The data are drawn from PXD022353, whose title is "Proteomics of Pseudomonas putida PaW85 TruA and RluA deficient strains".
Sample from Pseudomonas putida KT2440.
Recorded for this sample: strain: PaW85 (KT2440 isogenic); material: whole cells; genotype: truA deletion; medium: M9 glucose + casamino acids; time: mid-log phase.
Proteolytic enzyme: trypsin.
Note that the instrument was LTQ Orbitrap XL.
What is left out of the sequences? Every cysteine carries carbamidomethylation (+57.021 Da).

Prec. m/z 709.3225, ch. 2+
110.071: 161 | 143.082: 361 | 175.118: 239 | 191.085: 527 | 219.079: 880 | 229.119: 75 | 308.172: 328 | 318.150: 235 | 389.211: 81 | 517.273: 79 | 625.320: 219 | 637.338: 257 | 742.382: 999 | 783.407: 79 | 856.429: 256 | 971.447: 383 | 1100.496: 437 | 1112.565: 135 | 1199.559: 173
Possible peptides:
#1 AM(+15.99)VEDNPQQVDR, likely
#2 SMVEDNPQQVDR, unlikely
Measured neutral mass: 1416.630 Da
Peak labels under the best match: y1 (175.118) | a2 (191.085) | b2 (219.079) | int(VE) (229.119) | b3 (318.150) | y3 (389.211) | y4 (517.273) | y6 (742.382) | y7 (856.429) | y8 (971.447) | y9 (1100.496) | y10 (1199.559)